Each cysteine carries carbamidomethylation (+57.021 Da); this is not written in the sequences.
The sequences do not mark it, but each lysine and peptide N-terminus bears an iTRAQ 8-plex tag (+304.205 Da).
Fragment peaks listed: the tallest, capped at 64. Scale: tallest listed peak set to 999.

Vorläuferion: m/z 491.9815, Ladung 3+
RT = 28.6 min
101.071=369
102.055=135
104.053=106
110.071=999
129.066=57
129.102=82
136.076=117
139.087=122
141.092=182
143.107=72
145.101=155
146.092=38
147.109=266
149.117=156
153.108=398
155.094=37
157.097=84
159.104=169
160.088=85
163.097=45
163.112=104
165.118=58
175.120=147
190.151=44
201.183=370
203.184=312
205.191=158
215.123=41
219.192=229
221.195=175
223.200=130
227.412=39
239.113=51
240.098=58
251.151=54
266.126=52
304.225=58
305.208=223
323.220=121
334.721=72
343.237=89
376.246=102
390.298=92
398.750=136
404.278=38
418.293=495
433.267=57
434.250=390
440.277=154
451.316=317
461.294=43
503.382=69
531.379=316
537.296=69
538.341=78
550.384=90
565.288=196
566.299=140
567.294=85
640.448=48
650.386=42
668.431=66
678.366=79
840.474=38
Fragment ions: 101.07 (imm. Q), 110.07 (imm. H), 334.72 (b3(2+)), 390.30 (a1), 398.75 (b4(2+)), 418.29 (b1), 451.32 (y1), 503.38 (a2), 531.38 (b2), 550.38 (y2), 640.45 (a3), 668.43 (b3)
Assignment: ILHQQVK, probability 95%
PTMs: only the fixed ones | Formula: C53[13C]14H116N18[15N]2O16 | Theoretical neutral mass: 1472.9289 Da | Error: -4.2 ppm | Share of listed intensity explained: 33% | Backbone bonds with an ion: 6 of 6 | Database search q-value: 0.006 | Observed mass: 1472.923 Da

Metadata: The biological material was derived from Capra hircus. Sample conditions: strain: Anhui white goat; material: ovary; itraq mix: prepubertal and pubertal ovaries. Proteins were subjected to digestion with trypsin. Measurements were performed with Q Exactive HF as the instrument.